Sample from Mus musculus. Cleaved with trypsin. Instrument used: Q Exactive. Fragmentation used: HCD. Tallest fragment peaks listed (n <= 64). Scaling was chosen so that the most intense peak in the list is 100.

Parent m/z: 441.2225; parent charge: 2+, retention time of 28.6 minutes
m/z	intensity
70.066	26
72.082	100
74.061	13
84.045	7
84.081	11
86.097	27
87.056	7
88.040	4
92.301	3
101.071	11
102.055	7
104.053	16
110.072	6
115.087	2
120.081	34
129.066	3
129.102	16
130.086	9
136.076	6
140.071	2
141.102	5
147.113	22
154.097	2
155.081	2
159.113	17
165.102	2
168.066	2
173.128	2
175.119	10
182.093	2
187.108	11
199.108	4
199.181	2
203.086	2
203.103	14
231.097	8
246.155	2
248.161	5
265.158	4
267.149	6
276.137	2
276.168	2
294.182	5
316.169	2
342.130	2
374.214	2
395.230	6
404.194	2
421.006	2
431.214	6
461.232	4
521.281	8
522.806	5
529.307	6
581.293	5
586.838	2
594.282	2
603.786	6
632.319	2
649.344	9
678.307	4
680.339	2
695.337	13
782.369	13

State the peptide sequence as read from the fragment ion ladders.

Taking the precursor at m/z 441.2225 with its charge of 2+, we get a neutral mass of 880.430 Da.

Start at 19.018 (water plus a proton) and follow the y series from the C-terminus:
y1 147.113: +128.095 = K
y2 248.161: +101.048 = T
y3 395.230: +147.069 = F
y(n) 581.293: +186.063 = a gap that may be W, or A + D, or E + G (this step gives no order)
y(n) 695.337: +114.044 = N
y(n) 782.369: +87.032 = S
MH+ exceeds the last y ion by 99.07, corresponding to V

That gives VSN<gap 186.063>FTK; these steps do not settle the rest.

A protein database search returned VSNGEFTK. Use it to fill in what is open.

186.063 = GE (calculated 186.064)
Total: 880.429 Da calculated, 880.430 Da from the precursor.

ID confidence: secure
Fragment annotation: 72.082 = V immonium, 74.061 = T immonium, 84.045 = E-H2O immonium, 84.081 = K-NH3 immonium, 87.056 = N immonium, 102.055 = E immonium, 120.081 = F immonium, 129.102 = y1-H2O, 130.086 = y1-NH3, 147.113 = y1, 159.113 = a2, 187.108 = b2, 248.161 = y2, 395.230 = y3, 581.293 = y5, 678.307 = y6-NH3, 695.337 = y6, 782.369 = y7